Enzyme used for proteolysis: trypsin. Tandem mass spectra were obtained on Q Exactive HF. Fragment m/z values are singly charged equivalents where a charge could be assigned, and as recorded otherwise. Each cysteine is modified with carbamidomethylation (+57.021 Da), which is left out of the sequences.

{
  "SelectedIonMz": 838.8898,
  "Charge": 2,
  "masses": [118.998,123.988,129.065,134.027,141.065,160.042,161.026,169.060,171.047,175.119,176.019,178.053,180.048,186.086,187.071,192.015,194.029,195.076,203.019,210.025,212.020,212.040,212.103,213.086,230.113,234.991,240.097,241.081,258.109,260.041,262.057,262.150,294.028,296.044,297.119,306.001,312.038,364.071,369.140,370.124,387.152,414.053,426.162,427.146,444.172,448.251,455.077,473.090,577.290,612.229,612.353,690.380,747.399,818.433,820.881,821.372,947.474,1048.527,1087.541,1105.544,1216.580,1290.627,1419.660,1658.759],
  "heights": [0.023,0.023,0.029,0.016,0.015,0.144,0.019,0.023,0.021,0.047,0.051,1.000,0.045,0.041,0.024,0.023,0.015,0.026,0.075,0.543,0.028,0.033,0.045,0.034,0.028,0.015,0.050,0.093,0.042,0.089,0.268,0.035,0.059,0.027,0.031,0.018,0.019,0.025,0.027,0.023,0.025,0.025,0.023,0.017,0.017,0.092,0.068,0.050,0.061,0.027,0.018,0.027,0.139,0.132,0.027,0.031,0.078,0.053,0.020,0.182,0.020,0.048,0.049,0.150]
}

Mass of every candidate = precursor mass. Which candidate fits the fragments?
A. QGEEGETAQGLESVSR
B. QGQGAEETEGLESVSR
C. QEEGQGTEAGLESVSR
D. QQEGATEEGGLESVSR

C, that is, QEEGQGTEAGLESVSR. Count of matched b and y ions: 8 for A, 7 for B, 15 for C and 6 for D.

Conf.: 0.99
Annotation: 175.12 [y1] | 230.11 [a2] | 240.10 [b2-H2O] | 241.08 [b2-NH3] | 258.11 [b2] | 262.15 [y2] | 369.14 [b3-H2O] | 370.12 [b3-NH3] | 387.15 [b3] | 426.16 [b4-H2O] | 427.15 [b4-NH3] | 444.17 [b4] | 448.25 [y4] | 577.29 [y5] | 612.23 [b6-NH3] | 690.38 [y6] | 747.40 [y7] | 818.43 [y8] | 947.47 [y9] | 1048.53 [y10] | 1087.54 [y11-H2O] | 1105.54 [y11] | 1216.58 [y12-NH3] | 1290.63 [y13] | 1419.66 [y14]